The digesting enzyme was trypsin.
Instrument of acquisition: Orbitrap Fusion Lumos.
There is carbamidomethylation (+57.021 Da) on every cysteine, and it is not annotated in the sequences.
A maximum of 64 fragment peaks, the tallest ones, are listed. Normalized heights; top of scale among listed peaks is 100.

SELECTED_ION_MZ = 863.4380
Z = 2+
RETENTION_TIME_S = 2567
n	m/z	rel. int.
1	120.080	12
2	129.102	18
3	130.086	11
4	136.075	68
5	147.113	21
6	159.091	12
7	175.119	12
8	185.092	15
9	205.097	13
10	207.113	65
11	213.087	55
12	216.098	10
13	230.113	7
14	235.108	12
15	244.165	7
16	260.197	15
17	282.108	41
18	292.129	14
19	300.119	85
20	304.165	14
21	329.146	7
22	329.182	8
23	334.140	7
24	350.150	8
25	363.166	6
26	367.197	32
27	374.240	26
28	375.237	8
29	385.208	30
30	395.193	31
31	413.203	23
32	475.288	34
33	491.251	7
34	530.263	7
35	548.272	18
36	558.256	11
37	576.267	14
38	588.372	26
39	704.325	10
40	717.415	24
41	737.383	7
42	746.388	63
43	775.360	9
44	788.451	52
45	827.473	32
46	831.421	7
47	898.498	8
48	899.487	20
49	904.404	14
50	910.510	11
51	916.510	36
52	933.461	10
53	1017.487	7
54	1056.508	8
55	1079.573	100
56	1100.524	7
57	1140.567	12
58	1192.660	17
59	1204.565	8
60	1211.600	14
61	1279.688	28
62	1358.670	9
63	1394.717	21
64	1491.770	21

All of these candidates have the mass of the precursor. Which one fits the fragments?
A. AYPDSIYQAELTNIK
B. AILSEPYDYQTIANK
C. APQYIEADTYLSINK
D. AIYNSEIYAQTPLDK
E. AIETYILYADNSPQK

A, that is, AYPDSIYQAELTNIK. In terms of matched b and y ions, the counts are 15 for A, 1 for B, 2 for C, 1 for D and 1 for E.

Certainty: firm
Marked peaks:
1079.573  y9
300.119  internal PDS
136.075  Imm-Y
207.113  a2
746.388  y13^2
213.087  internal PD
788.451  y7
282.108  internal PDS-H2O
916.510  y8
475.288  y4
1279.688  y11
588.372  y5
374.240  y3
717.415  y6
413.203  internal PDSI
147.113  y1
1491.770  y13
1394.717  y12
899.487  y8-NH3
129.102  y1-H2O
1192.660  y10
185.092  internal PD-CO
260.197  y2
304.165  a3
576.267  internal PDSIY
292.129  internal YQ
235.108  b2
130.086  y1-NH3
704.325  internal PDSIYQ
216.098  internal TN
898.498  y8-H2O
329.182  internal LTN
329.146  internal QAE
737.383  y13-H2O^2
363.166  internal YQA